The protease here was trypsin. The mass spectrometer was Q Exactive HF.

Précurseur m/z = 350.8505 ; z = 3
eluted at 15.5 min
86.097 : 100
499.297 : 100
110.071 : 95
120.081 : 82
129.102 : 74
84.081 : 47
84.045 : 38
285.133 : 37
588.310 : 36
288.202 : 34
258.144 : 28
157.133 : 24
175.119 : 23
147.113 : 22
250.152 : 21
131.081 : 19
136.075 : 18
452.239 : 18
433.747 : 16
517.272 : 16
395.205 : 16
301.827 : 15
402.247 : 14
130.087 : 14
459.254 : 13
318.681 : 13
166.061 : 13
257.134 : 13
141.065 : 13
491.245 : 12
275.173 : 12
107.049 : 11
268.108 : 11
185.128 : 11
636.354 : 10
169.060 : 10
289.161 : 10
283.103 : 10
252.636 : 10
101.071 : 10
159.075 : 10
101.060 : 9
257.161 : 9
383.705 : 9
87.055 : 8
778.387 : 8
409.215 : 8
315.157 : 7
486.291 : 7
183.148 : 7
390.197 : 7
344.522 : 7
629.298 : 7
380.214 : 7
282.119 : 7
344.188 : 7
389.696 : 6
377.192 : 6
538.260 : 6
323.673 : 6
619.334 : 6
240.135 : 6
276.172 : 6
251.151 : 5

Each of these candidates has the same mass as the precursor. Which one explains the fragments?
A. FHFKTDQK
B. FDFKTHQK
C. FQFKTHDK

A. Looking at matched b and y ions, we get 8 for A, 4 for B and 3 for C.

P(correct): 99%
Matched peaks:
84.045: imm Q-NH3
84.081: imm K-NH3
101.071: imm Q
110.071: imm H
120.081: imm F
129.102: y1-H2O
130.087: y1-NH3
147.113: y1
257.161: y2-H2O
258.144: y2-NH3
275.173: y2
285.133: b2
301.827: y7(3+)
383.705: y6(2+)
390.197: y3
452.239: y7(2+)
491.245: y4
619.334: y5